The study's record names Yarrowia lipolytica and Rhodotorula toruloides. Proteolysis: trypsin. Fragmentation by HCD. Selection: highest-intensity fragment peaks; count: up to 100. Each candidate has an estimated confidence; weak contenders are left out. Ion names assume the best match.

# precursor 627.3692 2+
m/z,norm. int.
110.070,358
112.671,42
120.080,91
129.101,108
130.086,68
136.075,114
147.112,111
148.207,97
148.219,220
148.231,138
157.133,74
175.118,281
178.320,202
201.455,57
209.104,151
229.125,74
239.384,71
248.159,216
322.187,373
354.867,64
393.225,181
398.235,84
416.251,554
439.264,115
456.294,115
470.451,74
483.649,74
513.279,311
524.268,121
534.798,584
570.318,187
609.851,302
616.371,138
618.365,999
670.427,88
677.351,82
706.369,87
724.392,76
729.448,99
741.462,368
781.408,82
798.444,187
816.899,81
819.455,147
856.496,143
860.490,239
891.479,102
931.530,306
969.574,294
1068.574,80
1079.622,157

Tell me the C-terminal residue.
Arginine (R)

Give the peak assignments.
y1 (175.118), y4 (456.294), y6 (670.427), y7 (741.462), y8 (856.496), y9 (969.574), b4 (513.279), b7 (798.444), b10 (1079.622), y4-NH3 (439.264), precursor-H2O^2 (618.365)

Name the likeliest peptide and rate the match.
QRLDATIPLAR
Confidence: 0.99
Looks chimeric with: LAHAMLSIPATK, 2+, precursor 626.86. Ions: y1 (147.112), y2 (248.159), b3 (322.187), b4 (393.225), y4 (416.251), b5 (524.268), y6 (616.371), y7 (729.448), y8 (860.490), y9 (931.530)